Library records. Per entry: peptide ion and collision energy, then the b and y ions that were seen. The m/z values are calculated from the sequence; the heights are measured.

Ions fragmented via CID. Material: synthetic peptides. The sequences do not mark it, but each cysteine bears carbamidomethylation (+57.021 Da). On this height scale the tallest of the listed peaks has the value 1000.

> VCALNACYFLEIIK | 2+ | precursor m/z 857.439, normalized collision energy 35
(260.106,210) <b2+>,(331.143,240) <b3+>,(373.281,230) <y3+>,(444.228,170) <b4+>,(502.324,240) <y4+>,(558.270,120) <b5+>
(578.807,20) <y9++>,(615.408,260) <y5+>,(629.308,200) <b6+>,(635.829,20) <y10++>,(692.371,40) <y11++>,(727.889,110) <y12++>
(762.476,350) <y6+>,(789.338,100) <b7+>,(807.905,130) <y13++>,(925.539,350) <y7+>,(952.402,80) <b8+>,(1085.570,940) <y8+>
(1099.470,110) <b9+>,(1156.607,710) <y9+>,(1212.554,160) <b10+>,(1270.650,1000) <y10+>,(1341.597,240) <b11+>,(1383.734,290) <y11+>
(1454.681,810) <b12+>,(1567.765,170) <b13+>

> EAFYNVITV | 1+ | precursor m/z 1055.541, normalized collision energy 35
(332.218,10) <y3+>,(545.329,20) <y5+>,(625.262,50) <b5+>,(708.393,120) <y6+>,(724.330,630) <b6+>,(837.414,1000) <b7+>
(855.461,50) <y7+>,(938.462,500) <b8+>

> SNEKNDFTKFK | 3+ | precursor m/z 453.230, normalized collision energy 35
(147.113,50) <y1+>,(202.082,170) <b2+>,(230.114,50) <b4++>,(262.166,80) <y4++>,(294.181,160) <y2+>,(331.125,70) <b3+>
(335.700,510) <y5++>,(344.648,130) <b6++>,(393.213,100) <y6++>,(422.276,210) <y3+>,(459.220,20) <b4+>,(468.707,20) <b8++>
(514.282,380) <y8++>,(523.324,760) <y4+>,(532.754,30) <b9++>,(573.263,190) <b5+>,(578.803,1000) <y9++>,(606.288,310) <b10++>
(635.825,250) <y10++>,(670.392,160) <y5+>,(688.290,530) <b6+>,(785.419,30) <y6+>,(835.358,50) <b7+>,(899.462,50) <y7+>
(936.406,20) <b8+>

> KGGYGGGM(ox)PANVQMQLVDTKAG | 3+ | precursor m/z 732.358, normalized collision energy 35
(275.171,66) <y3+>,(295.661,13) <y6++>,(376.219,92) <y4+>,(411.184,39) <b9++>,(416.232,66) <y8++>,(446.703,158) <b10++>
(463.230,39) <b5+>,(481.752,39) <y9++>,(491.246,316) <y5+>,(503.724,66) <b11++>,(520.251,39) <b6+>,(545.782,39) <y10++>
(553.258,316) <b12++>,(577.273,26) <b7+>,(590.314,197) <y6+>,(595.316,26) <y11++>,(617.288,197) <b13++>,(652.337,53) <y12++>
(682.808,197) <b14++>,(687.856,53) <y13++>,(703.398,224) <y7+>,(724.308,290) <b8+>,(746.837,118) <b15++>,(803.379,474) <b16++>
(821.361,53) <b9+>,(831.457,118) <y8+>,(838.411,237) <y16++>,(852.913,737) <b17++>,(866.921,26) <y17++>,(892.398,53) <b10+>
(895.432,39) <y18++>,(910.427,276) <b18++>,(960.951,763) <b19++>,(962.498,276) <y9+>,(976.964,53) <y19++>,(1006.441,53) <b11+>
(1024.998,1000) <b20++>,(1033.985,39) <y21++>,(1090.556,92) <y10+>,(1105.510,53) <b12+>,(1189.625,39) <y11+>,(1233.568,26) <b13+>
(1303.667,39) <y12+>

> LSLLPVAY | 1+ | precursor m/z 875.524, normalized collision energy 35
(253.118,20) <y2+>,(314.207,10) <b3+>,(427.292,20) <b4+>,(449.239,1000) <y4+>,(524.344,10) <b5+>,(562.324,130) <y5+>
(623.413,80) <b6+>,(694.450,210) <b7+>,(762.440,20) <y7+>

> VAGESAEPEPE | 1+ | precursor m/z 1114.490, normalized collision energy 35
(471.209,410) <y4+>,(515.246,20) <b6+>,(600.251,90) <y5+>,(644.289,500) <b7+>,(671.288,10) <y6+>,(741.341,40) <b8+>
(758.320,40) <y7+>,(870.384,1000) <b9+>,(887.363,30) <y8+>,(944.384,120) <y9+>